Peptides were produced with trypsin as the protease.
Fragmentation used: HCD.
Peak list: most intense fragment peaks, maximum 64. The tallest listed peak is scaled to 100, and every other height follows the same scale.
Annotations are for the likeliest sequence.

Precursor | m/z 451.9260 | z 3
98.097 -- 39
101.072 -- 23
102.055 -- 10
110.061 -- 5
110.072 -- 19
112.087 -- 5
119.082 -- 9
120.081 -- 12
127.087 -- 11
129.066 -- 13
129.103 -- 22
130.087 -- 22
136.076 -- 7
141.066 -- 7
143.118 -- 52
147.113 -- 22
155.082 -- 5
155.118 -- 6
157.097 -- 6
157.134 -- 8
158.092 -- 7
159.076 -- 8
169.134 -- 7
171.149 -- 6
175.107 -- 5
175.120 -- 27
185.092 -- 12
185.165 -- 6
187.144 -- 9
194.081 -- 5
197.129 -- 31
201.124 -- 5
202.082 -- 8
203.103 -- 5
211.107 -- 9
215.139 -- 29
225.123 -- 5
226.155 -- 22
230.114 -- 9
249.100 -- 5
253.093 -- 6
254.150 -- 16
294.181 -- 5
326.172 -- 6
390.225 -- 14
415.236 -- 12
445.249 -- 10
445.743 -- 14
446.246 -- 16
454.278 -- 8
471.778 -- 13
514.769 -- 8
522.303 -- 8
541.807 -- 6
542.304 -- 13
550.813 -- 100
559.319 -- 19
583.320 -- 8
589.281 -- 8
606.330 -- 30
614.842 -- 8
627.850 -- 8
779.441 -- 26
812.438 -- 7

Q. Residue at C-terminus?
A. Arginine, i.e. R.

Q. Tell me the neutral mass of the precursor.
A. The m/z less the proton mass (1.00728), all multiplied by 3, is 1352.756 Da.

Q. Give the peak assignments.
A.
- 175.120: y1 +R
- 559.319: y5
- 415.236: y7++ +NR
- 471.778: y8++ +L
- 627.850: y11++ +TPN
- 201.124: b2 +VT
- 541.807: b10++
- 158.092: y1-NH3
- 454.278: y4-H2O
- 812.438: y7-NH3
- 446.246: prec-NH3+++
- 112.087: imm. R-NH3

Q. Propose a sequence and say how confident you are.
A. VTPNLNRSLSPR (confidence 99%)

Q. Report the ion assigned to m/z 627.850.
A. The annotation at m/z 627.850 is y11++, which stands for the last 11 residues (TPNLNRSLSPR), charge 2+.

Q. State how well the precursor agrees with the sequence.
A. Error in ppm: +2.7 (calculated m/z 451.9248).

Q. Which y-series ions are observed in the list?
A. y1, y5, y7, y8 and y11.